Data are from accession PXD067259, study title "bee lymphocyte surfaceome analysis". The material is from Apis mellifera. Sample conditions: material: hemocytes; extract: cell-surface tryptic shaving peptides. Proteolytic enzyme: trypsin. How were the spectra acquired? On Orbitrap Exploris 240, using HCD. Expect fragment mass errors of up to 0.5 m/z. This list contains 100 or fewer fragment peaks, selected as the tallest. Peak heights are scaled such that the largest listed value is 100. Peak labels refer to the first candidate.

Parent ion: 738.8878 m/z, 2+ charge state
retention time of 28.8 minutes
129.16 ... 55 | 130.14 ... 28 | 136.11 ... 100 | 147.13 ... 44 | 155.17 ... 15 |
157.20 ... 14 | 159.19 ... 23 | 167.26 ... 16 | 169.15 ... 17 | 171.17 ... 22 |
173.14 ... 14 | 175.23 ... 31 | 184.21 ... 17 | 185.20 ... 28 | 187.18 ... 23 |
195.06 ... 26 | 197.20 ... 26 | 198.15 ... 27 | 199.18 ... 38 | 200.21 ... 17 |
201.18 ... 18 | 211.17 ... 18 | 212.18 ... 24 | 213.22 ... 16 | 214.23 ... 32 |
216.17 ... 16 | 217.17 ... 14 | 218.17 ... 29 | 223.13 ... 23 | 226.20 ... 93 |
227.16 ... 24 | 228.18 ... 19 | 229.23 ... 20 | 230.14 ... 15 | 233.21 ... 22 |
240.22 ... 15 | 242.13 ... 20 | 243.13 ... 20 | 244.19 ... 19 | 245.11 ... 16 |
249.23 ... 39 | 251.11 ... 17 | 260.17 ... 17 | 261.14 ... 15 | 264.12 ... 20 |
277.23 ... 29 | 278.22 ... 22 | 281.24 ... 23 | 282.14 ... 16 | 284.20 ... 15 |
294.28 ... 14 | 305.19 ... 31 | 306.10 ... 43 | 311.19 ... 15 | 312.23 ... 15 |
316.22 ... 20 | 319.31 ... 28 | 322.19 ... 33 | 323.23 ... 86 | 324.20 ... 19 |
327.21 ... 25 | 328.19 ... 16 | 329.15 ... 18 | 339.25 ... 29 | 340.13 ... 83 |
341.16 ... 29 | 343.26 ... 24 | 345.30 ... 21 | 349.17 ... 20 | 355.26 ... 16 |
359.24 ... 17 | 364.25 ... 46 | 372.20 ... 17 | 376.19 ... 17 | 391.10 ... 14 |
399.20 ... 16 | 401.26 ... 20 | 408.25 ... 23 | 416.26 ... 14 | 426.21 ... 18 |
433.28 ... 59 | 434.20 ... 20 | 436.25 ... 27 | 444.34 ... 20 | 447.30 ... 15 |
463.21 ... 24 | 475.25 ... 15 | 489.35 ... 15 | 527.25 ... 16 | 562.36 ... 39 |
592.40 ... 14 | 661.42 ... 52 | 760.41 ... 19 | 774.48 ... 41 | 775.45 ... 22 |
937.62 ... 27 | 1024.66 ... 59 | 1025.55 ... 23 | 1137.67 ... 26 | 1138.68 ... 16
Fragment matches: y1 = 147.13 | y2 = 218.17 | y3 = 319.31 | y4 = 433.28 | y5 = 562.36 | y6 = 661.42 | y7 = 774.48 | y8 = 937.62 | y9 = 1024.66 | y10 = 1137.67 | b2 = 212.18 | b3 = 340.13 | y1-H2O = 129.16 | y2-NH3 = 201.18 | y4-NH3 = 416.26 | b2-NH3 = 195.06 | b3-H2O = 322.19 | b3-NH3 = 323.23 | b4-NH3 = 436.25 | a2 = 184.21 | Imm-Y = 136.11 | y4 isotope = 434.20 | y7 isotope = 775.45 | y9 isotope = 1025.55 | y10 isotope = 1138.68
Proposed peptide: NPQISYLVENTAK
Match confidence: confident
Runners-up: -
Modified residues: none | Chemical formula: C65H105N17O22 | Precursor mass error: -0.7 ppm | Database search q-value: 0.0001 | Species: Apis mellifera | Order not shown by the fragments: N1-P2